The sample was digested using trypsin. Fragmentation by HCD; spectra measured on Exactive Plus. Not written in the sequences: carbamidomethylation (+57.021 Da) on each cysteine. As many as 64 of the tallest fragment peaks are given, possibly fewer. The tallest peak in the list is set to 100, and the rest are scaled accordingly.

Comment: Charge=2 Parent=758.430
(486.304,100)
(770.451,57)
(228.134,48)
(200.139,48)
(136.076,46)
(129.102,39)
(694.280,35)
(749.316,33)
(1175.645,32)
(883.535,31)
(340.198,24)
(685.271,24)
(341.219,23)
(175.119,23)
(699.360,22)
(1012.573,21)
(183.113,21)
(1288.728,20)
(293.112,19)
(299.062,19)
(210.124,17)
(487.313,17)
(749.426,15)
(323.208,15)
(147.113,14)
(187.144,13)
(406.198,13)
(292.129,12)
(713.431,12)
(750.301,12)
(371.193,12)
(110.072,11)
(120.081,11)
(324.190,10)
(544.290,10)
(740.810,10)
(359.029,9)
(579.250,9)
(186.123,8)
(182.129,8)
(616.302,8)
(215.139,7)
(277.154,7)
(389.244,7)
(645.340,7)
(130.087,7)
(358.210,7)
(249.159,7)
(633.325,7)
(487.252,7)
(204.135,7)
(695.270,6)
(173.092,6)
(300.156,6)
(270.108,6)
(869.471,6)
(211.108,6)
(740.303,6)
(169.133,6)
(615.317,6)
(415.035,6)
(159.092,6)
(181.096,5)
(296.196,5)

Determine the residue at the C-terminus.
K = lysine.

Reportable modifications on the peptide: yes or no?
No modifications to list.

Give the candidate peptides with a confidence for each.
QVIYEIGGGIPGGKK (near certain)

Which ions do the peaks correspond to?
147.113 = y1; 486.304 = y5; 713.431 = y8; 770.451 = y9; 883.535 = y10; 1012.573 = y11; 1175.645 = y12; 1288.728 = y13; 228.134 = b2; 341.219 = b3; 633.325 = b5; 129.102 = y1-H2O; 130.087 = y1-NH3; 210.124 = b2-H2O; 211.108 = b2-NH3; 323.208 = b3-H2O; 324.190 = b3-NH3; 487.252 = b4-NH3; 615.317 = b5-H2O; 616.302 = b5-NH3; 200.139 = a2; 749.426 = p-H2O²⁺; 186.123 = int GK; 249.159 = int IY-CO; 277.154 = int IY; 293.112 = int YE; 300.156 = int EIG; 340.198 = int PGGK; 406.198 = int IYE; 136.076 = immonium Y

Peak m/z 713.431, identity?
mz=713.431; ion=y8; description=the last 8 residues (GGIPGGKK), charge 1+

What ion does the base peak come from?
m/z 486.304 is due to y5, that is, the last 5 residues (PGGKK), charge 1+.